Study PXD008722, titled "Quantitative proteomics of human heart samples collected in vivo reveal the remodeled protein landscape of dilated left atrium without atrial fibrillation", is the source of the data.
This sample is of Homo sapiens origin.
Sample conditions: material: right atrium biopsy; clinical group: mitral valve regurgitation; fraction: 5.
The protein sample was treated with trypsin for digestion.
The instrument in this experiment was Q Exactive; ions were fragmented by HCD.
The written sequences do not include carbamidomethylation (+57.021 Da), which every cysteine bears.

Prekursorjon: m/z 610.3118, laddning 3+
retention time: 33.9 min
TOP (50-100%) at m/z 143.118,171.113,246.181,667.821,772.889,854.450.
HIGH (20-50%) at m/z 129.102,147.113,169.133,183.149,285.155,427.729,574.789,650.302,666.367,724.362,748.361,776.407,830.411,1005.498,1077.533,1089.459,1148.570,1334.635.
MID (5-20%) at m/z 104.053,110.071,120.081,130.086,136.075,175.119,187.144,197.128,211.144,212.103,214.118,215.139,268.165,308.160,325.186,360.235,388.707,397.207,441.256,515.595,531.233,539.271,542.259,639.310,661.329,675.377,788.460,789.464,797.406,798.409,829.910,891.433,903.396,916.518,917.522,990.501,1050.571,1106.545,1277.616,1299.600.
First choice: AVNPLGEASVDCRVDVK (0.99)
Precursor mass error: -0.7 ppm
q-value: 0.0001
Organism: Homo sapiens
Neutral mass: 1827.914 Da
Labelled peaks:
129.102 → y1-H2O
130.086 → y1-NH3
143.118 → a2
147.113 → y1
171.113 → b2
183.149 → int PL-CO
211.144 → int PL
212.103 → int NP
214.118 → int VN
246.181 → y2
268.165 → int PLG
285.155 → b3
325.186 → int NPL
388.707 → y6 2+
397.207 → int PLGE
515.595 → y14 3+
531.233 → int VDCR
539.271 → y9 2+
574.789 → y10 2+
639.310 → y11 2+
667.821 → y12 2+
724.362 → y13 2+
772.889 → y14 2+
776.407 → y6
829.910 → y15 2+
830.411 → y15 2+ 13C
891.433 → y7
990.501 → y8
1077.533 → y9
1148.570 → y10
1277.616 → y11
1334.635 → y12